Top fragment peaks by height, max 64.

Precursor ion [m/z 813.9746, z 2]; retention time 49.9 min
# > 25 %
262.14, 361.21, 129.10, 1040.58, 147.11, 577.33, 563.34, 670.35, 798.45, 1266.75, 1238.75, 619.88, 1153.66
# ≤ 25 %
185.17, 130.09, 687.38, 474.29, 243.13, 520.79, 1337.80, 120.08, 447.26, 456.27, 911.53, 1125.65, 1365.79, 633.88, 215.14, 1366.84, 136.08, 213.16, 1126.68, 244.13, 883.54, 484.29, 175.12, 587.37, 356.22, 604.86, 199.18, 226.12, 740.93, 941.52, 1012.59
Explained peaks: 129.10: y1-H2O, 130.09: y1-NH3, 147.11: y1, 185.17: a2, 213.16: b2, 215.14: internal IE-CO, 243.13: internal IE, 244.13: y2-H2O, 262.14: y2, 356.22: internal IEL, 361.21: y3, 447.26: b8-H2O++, 456.27: b8++, 474.29: y4, 484.29: b4, 520.79: b9++, 563.34: y10-H2O++, 577.33: b10++, 587.37: y5, 633.88: b11++, 670.35: b6, 740.93: b13++, 798.45: b7, 883.54: a8, 911.53: b8, 1040.58: b9, 1125.65: y10-H2O, 1153.66: b10, 1238.75: a11, 1266.75: b11, 1365.79: b12
Possible sequences:
1. VLDRGEKIELLVDK | 99%
Monoisotopic mass: 1625.9352 Da
Precursor mass error: -0.4 ppm
Matched intensity: 85%
Backbone bonds with an ion: 10 of 13
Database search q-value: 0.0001
Order taken from the database: V1-L2, D3-R4, G5-E6

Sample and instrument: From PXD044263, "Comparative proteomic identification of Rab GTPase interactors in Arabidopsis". Sample source (organism): Arabidopsis thaliana. The sample: strain: Col-0; material: roots; treatment: naphthyl acetic acid; dose: 5 µM; time: 3 days after treatment (17 days growth); medium: 0.3x Murashige and Skoog, 1% sucrose, liquid; extract: anti-GFP co-immunoprecipitation of crosslinked microsomes. Cleaved with trypsin. Mass spectrometer: Q Exactive.